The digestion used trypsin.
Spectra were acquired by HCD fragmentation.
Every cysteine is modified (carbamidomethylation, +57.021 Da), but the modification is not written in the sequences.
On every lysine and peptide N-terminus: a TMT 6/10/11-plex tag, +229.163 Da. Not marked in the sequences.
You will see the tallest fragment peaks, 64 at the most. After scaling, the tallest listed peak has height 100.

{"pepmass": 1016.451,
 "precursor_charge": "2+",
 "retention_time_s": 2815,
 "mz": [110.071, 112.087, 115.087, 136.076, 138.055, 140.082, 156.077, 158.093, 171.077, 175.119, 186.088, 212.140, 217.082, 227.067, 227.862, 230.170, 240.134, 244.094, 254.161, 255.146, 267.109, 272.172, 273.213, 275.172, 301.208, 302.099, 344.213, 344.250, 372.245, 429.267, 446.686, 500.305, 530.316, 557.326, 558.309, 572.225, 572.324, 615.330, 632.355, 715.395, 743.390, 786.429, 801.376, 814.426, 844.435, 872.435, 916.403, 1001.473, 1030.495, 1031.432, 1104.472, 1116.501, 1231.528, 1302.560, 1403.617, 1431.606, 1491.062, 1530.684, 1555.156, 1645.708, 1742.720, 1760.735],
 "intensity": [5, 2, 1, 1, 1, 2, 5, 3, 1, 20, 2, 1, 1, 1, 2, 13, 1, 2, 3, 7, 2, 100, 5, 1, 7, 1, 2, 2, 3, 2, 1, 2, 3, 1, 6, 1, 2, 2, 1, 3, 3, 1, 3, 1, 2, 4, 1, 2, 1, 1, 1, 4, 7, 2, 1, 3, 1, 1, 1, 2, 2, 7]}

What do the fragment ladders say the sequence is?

Precursor record: m/z 1016.451 | charge 2+ | neutral mass 2030.887 Da.

y ions read from the C-terminal end; the starting point is water plus a proton (19.018):
y1 175.119: +156.101 = R
y2 272.172: +97.053 = P
y ion 801.376: +529.204 = a gap, left open
y ion 916.403: +115.027 = D
y ion 1031.432: +115.029 = D
The gap from the last y ion to the whole peptide (MH+) is 1000.46, which corresponds to a gap, left open

b fragments, read from the N-terminus, starting with one proton (1.007):
b1 301.208: +300.201 = A with the terminal +229.16
b2 372.245: +71.037 = A
b3 429.267: +57.022 = G
b4 558.309: +129.042 = E
b5 615.330: +57.021 = G
b6 743.390: +128.060 = Q
b7 872.435: +129.045 = E
b8 1001.473: +129.038 = E
b9 1116.501: +115.028 = D
b10 1231.528: +115.027 = D
b11 1302.560: +71.032 = A
b12 1431.606: +129.046 = E
b13 1530.684: +99.078 = V
b14 1645.708: +115.024 = D
b15 1760.735: +115.027 = D
Last b ion to whole peptide (MH+, less water): 253.15 = perhaps P + R (order unknown)

The peptide that matches is AAGEGQEEDDAEVDDPR, with a calculated mass of 2030.887 Da.

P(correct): 0.99
Peak annotations:
- 112.087: immonium R-NH3
- 158.093: y1-NH3
- 175.119: y1
- 186.088: internal-GQ
- 230.170: cleaved tag
- 244.094: internal-GEG
- 254.161: y2-H2O
- 255.146: y2-NH3
- 272.172: y2
- 273.213: a1
- 301.208: b1
- 302.099: internal-DDA
- 344.250: a2
- 372.245: b2
- 429.267: b3
- 530.316: a4
- 558.309: b4
- 572.225: y10-NH3++
- 615.330: b5
- 715.395: a6
- 743.390: b6
- 801.376: y7
- 844.435: a7
- 872.435: b7
- 916.403: y8
- 1001.473: b8
- 1031.432: y9
- 1116.501: b9
- 1231.528: b10
- 1302.560: b11
- 1403.617: a12
- 1431.606: b12
- 1530.684: b13
- 1645.708: b14
- 1742.720: b15-H2O
- 1760.735: b15